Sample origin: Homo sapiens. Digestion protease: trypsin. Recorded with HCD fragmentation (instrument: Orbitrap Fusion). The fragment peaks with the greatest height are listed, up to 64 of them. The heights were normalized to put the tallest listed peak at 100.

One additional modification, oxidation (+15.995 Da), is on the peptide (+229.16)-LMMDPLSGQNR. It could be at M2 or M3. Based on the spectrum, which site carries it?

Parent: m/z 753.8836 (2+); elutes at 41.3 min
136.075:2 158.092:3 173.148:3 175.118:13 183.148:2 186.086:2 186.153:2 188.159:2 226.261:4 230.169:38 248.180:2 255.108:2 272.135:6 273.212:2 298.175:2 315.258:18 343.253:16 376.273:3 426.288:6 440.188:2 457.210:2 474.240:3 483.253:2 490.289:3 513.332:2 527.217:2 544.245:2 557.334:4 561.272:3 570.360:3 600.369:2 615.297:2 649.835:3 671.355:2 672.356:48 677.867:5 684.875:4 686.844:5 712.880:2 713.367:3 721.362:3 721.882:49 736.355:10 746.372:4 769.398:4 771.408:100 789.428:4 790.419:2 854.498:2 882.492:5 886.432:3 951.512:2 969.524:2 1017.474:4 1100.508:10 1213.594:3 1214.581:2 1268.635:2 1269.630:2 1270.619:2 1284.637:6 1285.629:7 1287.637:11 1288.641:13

The peptide is (+229.16)-LM(+15.99)MDPLSGQNR; the site is M2. Placement on M2 fits b2 at 490.289 and y9 at 1017.474; placement on M3 does not.

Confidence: 98%
Peak assignments: y1-NH3 (158.092), y1 (175.118), intact tag (230.169), y2-NH3 (272.135), int(PLS) (298.175), a1 (315.258), b1 (343.253), b2-CH4SO (426.288), y4-NH3 (457.210), y4 (474.240), int(PLSGQ) (483.253), b2 (490.289), y5-NH3 (544.245), y5 (561.272), b4-CH4SO (672.356), parent-CH4SO²⁺ (721.882), b4 (736.355), y7 (771.408), b6-CH4SO (882.492), y8 (886.432), b7-CH4SO (969.524), y9 (1017.474), y10-CH4SO (1100.508)